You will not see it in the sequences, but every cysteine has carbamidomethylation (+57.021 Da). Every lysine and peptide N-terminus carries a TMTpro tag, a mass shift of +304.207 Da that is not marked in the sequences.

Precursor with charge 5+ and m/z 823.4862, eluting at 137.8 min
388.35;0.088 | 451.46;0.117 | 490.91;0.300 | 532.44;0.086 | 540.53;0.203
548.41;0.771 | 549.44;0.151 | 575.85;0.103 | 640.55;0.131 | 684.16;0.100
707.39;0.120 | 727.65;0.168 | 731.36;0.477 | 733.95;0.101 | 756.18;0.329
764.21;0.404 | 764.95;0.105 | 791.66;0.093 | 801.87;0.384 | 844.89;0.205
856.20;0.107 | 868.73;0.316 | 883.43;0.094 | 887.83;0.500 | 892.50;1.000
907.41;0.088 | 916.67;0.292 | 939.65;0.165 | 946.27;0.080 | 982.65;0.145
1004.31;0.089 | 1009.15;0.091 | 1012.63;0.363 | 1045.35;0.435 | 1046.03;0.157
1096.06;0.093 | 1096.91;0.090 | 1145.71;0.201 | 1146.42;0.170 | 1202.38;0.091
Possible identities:
1. KSNVVIQEEELELAVLEAGSSEAVKPK | very strong
Mods: only the fixed ones; Elemental formula: C158[13C]28H314N36[15N]8O57; Mass error: +5.3 ppm; Explained intensity: 36%; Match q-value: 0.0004; Protein match: ATPase family AAA domain-containing protein 5 (ATAD5, Q96QE3); Residues: 368-394; Protein's organism: Homo sapiens; Order taken from the database: K1-L11, L13-A14
Assignments:
388.35;0.088 [unassigned] | 451.46;0.117 [y1] | 490.91;0.300 [y3^2] | 532.44;0.086 [unassigned] | 540.53;0.203 [y4^2]
548.41;0.771 [y2] | 549.44;0.151 [y2 13C] | 575.85;0.103 [y5^2] | 640.55;0.131 [y6^2] | 684.16;0.100 [y7^2]
707.39;0.120 [unassigned] | 727.65;0.168 [y8^2] | 731.36;0.477 [unassigned] | 733.95;0.101 [unassigned] | 756.18;0.329 [y9^2]
764.21;0.404 [unassigned] | 764.95;0.105 [unassigned] | 791.66;0.093 [y10^2] | 801.87;0.384 [unassigned] | 844.89;0.205 [unassigned]
856.20;0.107 [y11^2] | 868.73;0.316 [unassigned] | 883.43;0.094 [unassigned] | 887.83;0.500 [unassigned] | 892.50;1.000 [unassigned]
907.41;0.088 [unassigned] | 916.67;0.292 [unassigned] | 939.65;0.165 [b11^2] | 946.27;0.080 [unassigned] | 982.65;0.145 [unassigned]
1004.31;0.089 [b12^2] | 1009.15;0.091 [unassigned] | 1012.63;0.363 [unassigned] | 1045.35;0.435 [unassigned] | 1046.03;0.157 [unassigned]
1096.06;0.093 [b14^2] | 1096.91;0.090 [unassigned] | 1145.71;0.201 [b15^2] | 1146.42;0.170 [unassigned] | 1202.38;0.091 [b16^2]

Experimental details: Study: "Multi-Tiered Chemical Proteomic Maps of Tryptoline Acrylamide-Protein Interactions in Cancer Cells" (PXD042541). Sample source (organism): Homo sapiens. Experimental condition: strain: Ramos; material: cells. Proteins were digested with trypsin. Fragmented by CID. Expect fragment mass errors of up to 0.5 m/z.